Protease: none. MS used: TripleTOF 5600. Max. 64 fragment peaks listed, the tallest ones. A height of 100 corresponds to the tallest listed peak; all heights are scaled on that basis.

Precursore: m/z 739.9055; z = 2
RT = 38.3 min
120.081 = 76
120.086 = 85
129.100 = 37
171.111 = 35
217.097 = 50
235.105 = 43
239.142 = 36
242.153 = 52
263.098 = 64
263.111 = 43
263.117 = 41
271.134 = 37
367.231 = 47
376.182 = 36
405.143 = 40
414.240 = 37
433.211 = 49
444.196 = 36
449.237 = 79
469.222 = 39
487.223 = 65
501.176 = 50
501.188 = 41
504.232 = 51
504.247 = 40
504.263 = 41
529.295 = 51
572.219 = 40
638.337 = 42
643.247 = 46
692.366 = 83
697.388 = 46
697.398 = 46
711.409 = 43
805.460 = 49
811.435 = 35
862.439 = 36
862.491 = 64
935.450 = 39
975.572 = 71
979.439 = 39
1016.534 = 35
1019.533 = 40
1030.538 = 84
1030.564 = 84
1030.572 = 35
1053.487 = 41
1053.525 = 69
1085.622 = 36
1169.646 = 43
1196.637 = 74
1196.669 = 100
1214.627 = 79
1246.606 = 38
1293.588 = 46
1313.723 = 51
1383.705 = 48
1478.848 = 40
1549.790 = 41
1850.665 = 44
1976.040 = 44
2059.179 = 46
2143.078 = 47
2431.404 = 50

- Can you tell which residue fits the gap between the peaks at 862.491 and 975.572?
  Measured gap 113.081 versus residue mass 113.084: a match to leucine or isoleucine (L/I).

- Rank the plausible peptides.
  FDIQLGIKDPSVF
How sure: very high

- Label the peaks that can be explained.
  1030.564 b9; 692.366 y6; 449.237 y4; 1214.627 b11; 120.081 imm F; 1196.637 b11-H2O; 975.572 y9; 487.223 b4-NH3; 862.491 y8; 263.098 b2; 1313.723 b12; 805.460 y7; 235.105 a2; 504.247 b4; 414.240 int. GIKD; 1085.622 y10-H2O; 376.182 b3